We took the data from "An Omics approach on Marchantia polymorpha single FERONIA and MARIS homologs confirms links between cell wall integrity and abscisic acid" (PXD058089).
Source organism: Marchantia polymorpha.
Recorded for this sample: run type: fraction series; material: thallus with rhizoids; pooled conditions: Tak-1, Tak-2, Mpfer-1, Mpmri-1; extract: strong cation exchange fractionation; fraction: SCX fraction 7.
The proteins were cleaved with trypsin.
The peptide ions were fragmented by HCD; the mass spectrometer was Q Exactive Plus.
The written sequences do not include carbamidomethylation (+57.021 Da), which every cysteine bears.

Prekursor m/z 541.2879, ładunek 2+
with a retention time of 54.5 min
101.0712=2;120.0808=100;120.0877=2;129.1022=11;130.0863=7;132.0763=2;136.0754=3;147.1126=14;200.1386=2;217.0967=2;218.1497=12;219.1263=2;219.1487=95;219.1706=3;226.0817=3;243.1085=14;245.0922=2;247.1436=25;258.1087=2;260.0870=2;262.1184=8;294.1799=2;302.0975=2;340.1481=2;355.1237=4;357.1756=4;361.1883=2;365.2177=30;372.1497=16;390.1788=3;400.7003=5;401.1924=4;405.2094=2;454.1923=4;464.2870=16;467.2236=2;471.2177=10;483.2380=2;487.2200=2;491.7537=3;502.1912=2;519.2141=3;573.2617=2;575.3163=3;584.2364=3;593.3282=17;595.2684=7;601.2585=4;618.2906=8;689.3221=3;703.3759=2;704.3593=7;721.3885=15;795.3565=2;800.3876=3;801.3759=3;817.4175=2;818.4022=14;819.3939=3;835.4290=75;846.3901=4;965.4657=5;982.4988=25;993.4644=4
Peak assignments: 101.07 -> immonium Q, 120.08 -> immonium F, 129.10 -> y1-H2O, 130.09 -> y1-NH3, 147.11 -> y1, 200.14 -> y2-H2O, 218.15 -> y2, 219.15 -> a2, 243.11 -> int(NQ), 247.14 -> b2, 258.11 -> int(QE), 262.12 -> int(FN), 357.18 -> int(QEV), 361.19 -> b3, 365.22 -> y3, 372.15 -> int(NQE), 390.18 -> int(FNQ), 464.29 -> y4, 471.22 -> int(NQEV), 483.24 -> y8-NH3^2, 491.75 -> y8^2, 575.32 -> y5-H2O, 593.33 -> y5, 601.26 -> b5-NH3, 618.29 -> b5, 703.38 -> y6-H2O, 704.36 -> y6-NH3, 721.39 -> y6, 817.42 -> y7-H2O, 818.40 -> y7-NH3, 835.43 -> y7, 965.47 -> y8-NH3, 982.50 -> y8
Peptide call: VFNQEVFAK
Reliability: firm, 99%
Elemental formula: C51H76N12O14; Precursor mass error: +0.8 ppm; Share of listed intensity explained: 86%; Bonds covered: 8 of 8; Precursor neutral mass: 1080.561 Da